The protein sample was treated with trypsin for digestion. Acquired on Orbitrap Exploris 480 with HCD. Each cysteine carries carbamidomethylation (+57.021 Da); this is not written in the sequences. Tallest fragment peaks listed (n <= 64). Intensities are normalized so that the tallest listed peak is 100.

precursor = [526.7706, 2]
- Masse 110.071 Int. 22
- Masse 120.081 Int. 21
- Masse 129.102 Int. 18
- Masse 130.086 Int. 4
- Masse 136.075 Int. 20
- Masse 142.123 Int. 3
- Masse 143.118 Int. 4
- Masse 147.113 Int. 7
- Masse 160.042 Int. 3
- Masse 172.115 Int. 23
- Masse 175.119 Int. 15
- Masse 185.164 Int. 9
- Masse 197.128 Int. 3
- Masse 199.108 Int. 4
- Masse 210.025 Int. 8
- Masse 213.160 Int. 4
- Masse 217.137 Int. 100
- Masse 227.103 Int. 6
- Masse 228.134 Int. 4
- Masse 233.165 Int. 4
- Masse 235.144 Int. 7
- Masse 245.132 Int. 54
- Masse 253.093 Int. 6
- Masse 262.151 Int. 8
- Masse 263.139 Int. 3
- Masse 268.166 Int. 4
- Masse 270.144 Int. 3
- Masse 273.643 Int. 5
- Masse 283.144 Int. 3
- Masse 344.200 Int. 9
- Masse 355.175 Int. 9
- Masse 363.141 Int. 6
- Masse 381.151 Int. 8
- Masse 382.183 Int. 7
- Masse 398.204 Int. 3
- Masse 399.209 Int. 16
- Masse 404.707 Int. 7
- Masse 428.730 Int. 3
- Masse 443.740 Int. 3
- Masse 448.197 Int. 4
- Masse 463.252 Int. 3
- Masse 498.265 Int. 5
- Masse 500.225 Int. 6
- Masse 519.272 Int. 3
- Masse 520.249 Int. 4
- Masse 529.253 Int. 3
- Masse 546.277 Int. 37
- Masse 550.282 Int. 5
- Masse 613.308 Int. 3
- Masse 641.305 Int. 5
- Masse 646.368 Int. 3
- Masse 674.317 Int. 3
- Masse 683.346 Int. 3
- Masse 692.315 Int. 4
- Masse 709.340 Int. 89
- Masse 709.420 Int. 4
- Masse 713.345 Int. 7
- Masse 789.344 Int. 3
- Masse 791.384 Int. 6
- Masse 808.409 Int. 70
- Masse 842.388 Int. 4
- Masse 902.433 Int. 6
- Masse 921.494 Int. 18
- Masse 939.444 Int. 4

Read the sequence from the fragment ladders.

In neutral form, the 2+ precursor at m/z 526.7706 has a mass of 1051.527 Da.

In the y series, reading runs from the C-terminus and begins at water plus a proton (19.018):
y1 175.119: +156.101 = R
y2 262.151: +87.032 = S
y3 399.209: +137.058 = H
y4 546.277: +147.068 = F
y5 709.340: +163.063 = Y
y6 808.409: +99.069 = V
y7 921.494: +113.085 = L/I
MH+ - last y ion: 131.04 = M

The b series goes from the N-terminus, and its starting value is a proton (1.007):
b2 245.132: +244.125 = possibly F + P, or L/I + M
b3 344.200: +99.068 = V
b? 791.384: +447.184 = residues not identified by this step
What is left from the last b ion to MH+ less water: 243.14 = possibly D + K, or R + S

MLVYFHSR is the matched peptide, and its calculated mass is 1051.527 Da. Caveat: nothing in these steps tells L from I.

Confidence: 0.99
Assignments:
y1	175.12
y2	262.15
y3	399.21
y4	546.28
y4^2+	273.64
y5	709.34
y5^2+	355.18
y6	808.41
y6^2+	404.71
y7	921.49
b2	245.13
b3	344.20
b6	791.38
y3-NH3	382.18
y4-NH3	529.25
y5-NH3	692.32
a2	217.14
internal LV-CO	185.16
internal LV	213.16
internal VY-CO	235.14
internal VY	263.14
internal YFH	448.20
H immonium	110.07
F immonium	120.08
Y immonium	136.08